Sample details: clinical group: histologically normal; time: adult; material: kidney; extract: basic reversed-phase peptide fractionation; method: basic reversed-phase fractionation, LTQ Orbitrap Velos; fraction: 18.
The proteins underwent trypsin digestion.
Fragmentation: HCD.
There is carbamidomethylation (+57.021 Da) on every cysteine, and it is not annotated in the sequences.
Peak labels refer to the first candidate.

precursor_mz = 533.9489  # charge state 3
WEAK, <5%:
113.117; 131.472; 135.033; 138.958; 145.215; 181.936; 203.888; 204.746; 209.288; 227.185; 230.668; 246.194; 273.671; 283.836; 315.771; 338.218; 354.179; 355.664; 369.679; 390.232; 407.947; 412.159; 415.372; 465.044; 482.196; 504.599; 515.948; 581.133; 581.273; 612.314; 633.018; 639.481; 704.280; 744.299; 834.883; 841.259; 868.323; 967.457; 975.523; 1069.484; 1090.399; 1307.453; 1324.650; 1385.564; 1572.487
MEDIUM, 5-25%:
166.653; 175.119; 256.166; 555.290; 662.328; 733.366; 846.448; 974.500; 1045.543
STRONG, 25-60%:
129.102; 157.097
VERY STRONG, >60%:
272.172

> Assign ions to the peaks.
175.119 [y1 +R], 272.172 [y2 +P], 662.328 [y5 +QFD], 733.366 [y6 +A], 846.448 [y7 +L], 974.500 [y8 +Q], 1045.543 [y9 +A], 157.097 [b1 +[+43.0058]-I], 256.166 [b2 +V], 555.290 [b6], 129.102 [a1]

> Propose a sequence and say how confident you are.
[+43.0058]-IVGGNAAQLAQFDPR (99%)

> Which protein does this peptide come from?
Glycerol-3-phosphate dehydrogenase [NAD(+)], cytoplasmic (GPD1, P21695), residues 21 to 35.

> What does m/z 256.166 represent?
Identity of m/z 256.166: b2 - the first 2 residues (IV), charge 1+.

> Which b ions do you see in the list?
b1, b2 and b6.

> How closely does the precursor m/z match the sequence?
The deviation from the calculated m/z of 533.9461 is +5.2 ppm.